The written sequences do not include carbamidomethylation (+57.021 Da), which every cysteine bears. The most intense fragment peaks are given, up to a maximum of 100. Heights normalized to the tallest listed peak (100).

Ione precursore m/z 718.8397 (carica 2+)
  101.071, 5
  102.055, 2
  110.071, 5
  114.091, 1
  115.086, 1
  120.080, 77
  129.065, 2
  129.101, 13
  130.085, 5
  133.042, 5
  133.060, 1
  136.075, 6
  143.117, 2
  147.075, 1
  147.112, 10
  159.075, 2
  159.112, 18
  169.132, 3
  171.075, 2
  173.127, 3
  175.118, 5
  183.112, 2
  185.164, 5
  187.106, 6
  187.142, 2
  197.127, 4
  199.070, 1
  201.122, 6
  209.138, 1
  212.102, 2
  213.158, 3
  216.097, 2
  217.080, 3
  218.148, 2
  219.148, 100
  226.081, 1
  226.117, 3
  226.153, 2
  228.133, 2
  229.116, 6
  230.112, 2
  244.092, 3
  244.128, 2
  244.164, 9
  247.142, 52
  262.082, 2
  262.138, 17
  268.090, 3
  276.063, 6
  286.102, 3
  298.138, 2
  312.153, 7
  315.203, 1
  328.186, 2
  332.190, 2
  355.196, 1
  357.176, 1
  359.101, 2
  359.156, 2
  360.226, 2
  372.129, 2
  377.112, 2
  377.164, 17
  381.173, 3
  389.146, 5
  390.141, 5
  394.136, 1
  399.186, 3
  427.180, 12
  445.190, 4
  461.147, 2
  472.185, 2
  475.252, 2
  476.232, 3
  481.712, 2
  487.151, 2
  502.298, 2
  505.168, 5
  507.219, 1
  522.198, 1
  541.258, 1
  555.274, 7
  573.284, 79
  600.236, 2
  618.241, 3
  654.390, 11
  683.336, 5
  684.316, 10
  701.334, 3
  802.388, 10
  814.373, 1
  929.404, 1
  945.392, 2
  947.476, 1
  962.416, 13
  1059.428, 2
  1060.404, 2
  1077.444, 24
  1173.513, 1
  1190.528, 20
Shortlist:
- FVIDCTQPVDDK (0.99)
Molecular formula: C62H97N15O22S; Theoretical neutral mass: 1435.6653 Da; Mass error: -0.3 ppm; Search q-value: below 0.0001; Source protein: Large ribosomal subunit protein eL22 (PTTT1_LOCUS20354, A0A8J9S5Z7); Precursor neutral mass: 1435.665 Da; Order taken from the database: F1-V2
Assigned peaks: immonium Q 101.07; immonium F 120.08; y1-H2O+ 129.10; y1-NH3+ 130.09; immonium C(cam) 133.04; y1+ 147.11; internal PV-CO 169.13; internal VI-CO 185.16; internal PV 197.13; internal ID-CO 201.12; internal TQ-H2O 212.10; internal VI 213.16; a2+ 219.15; internal QP 226.12; internal ID 229.12; internal TQ 230.11; y2-H2O+ 244.13; b2+ 247.14; internal CT 262.08; y2+ 262.14; internal DC 276.06; internal PVD 312.15; internal VID 328.19; internal DCT-H2O 359.10; y3-H2O+ 359.16; b3+ 360.23; internal CTQ-H2O 372.13; internal DCT 377.11; y3+ 377.16; internal IDC 389.15; internal CTQ 390.14; internal PVDD 427.18; b4+ 475.25; y4+ 476.23; y8++ 481.71; internal DCTQ 505.17; y5-H2O+ 555.27; y5+ 573.28; y6-H2O+ 683.34; y6-NH3+ 684.32; y6+ 701.33; y7+ 802.39; y8-NH3+ 945.39; y8+ 962.42; y9-H2O+ 1059.43; y9+ 1077.44; y10+ 1190.53

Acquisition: The sample was sourced from Phaeodactylum tricornutum. Cleaved with trypsin. Recorded on Q Exactive Plus.